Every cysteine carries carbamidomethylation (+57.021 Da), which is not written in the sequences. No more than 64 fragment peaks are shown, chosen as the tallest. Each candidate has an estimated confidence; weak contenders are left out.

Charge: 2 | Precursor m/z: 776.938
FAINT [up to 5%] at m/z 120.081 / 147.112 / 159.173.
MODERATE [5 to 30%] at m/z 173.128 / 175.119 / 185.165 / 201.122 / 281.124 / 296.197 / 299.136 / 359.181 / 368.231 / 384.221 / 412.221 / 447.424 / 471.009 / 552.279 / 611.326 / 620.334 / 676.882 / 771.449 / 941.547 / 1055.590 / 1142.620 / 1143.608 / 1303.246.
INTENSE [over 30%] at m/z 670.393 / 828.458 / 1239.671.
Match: LSLPSNLGTPTSPLR [firm]
Modifications: none; Theoretical neutral mass: 1551.8621 Da; Share of listed intensity explained: 84%; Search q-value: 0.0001; Taxon: Trichoplusia ni; Precursor neutral mass: 1551.861 Da
Fragment matches:
173.128 a2
175.119 y1
201.122 b2
281.124 int. PSN-18
296.197 b3-18
299.136 int. PSN
368.231 y3-17
412.221 int. LPSN
611.326 y12-18^2
620.334 y12^2
670.393 y6
676.882 y13^2
771.449 y7
828.458 y8
941.547 y9
1055.590 y10
1142.620 y11
1239.671 y12

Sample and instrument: The study covers Spodoptera frugiperda and Trichoplusia ni. Sample conditions: strain: High Five; material: cells; extract: tryptic peptides, high pH reversed-phase prefractionated; method: MaxQuant Andromeda peak list, HCD FTMS. The proteins underwent trypsin digestion. Fragments with a clear isotope pattern were recalculated as singly charged ions.